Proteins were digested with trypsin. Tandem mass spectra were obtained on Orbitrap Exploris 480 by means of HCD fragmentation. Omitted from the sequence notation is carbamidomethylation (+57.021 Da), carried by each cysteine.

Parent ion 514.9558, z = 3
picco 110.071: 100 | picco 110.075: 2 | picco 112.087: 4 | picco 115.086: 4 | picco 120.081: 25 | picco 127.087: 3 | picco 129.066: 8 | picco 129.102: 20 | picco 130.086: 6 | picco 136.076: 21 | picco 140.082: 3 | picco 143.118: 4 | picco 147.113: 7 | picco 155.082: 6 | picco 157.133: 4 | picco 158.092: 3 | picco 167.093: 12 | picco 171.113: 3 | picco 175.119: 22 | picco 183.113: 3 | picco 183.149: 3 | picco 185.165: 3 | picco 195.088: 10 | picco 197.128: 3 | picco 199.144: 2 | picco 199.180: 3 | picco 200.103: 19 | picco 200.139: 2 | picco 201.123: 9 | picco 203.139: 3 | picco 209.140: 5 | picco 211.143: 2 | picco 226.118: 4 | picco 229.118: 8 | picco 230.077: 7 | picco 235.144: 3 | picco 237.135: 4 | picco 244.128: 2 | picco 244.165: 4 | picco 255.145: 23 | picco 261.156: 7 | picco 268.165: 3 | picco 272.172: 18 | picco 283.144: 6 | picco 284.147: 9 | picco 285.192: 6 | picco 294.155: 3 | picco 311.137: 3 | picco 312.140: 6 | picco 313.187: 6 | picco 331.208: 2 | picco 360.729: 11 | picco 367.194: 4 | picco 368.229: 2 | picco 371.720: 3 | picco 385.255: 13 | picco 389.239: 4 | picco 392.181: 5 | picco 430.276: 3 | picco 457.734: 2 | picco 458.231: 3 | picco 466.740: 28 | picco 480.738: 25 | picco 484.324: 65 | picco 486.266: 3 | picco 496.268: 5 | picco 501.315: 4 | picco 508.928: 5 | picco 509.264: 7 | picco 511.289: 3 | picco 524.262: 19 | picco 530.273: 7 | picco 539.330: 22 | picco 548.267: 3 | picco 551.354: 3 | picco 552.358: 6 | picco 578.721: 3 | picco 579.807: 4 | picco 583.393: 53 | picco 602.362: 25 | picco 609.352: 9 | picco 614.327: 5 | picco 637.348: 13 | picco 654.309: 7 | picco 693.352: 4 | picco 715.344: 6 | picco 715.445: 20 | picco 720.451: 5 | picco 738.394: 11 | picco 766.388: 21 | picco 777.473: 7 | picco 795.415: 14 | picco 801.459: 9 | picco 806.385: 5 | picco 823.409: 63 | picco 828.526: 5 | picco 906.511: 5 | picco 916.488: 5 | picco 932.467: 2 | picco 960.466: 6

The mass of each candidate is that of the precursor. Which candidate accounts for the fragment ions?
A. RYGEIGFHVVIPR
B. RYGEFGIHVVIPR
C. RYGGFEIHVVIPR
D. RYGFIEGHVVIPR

Answer: D (RYGFIEGHVVIPR).

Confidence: secure, 99%
Assignments: 110.071 [Imm-H] | 112.087 [Imm-R-17] | 120.081 [Imm-F] | 136.076 [Imm-Y] | 158.092 [y1-17] | 167.093 [internal-GH-28] | 175.119 [y1] | 183.149 [internal-IP-28] | 195.088 [internal-GH] | 199.144 [internal-VV] | 209.140 [internal-HV-28] | 211.143 [internal-IP] | 237.135 [internal-HV] | 255.145 [y2-17] | 272.172 [y2] | 294.155 [internal-GHV] | 360.729 [y6^2+] | 368.229 [y3-17] | 385.255 [y3] | 389.239 [y7^2+] | 480.738 [b8^2+] | 484.324 [y4] | 496.268 [a4] | 524.262 [b4] | 530.273 [b9^2+] | 579.807 [b10^2+] | 583.393 [y5] | 609.352 [a5] | 637.348 [b5] | 720.451 [y6] | 738.394 [a6] | 766.388 [b6] | 777.473 [y7] | 795.415 [a7] | 806.385 [b7-17] | 823.409 [b7] | 906.511 [y8] | 932.467 [a8] | 960.466 [b8]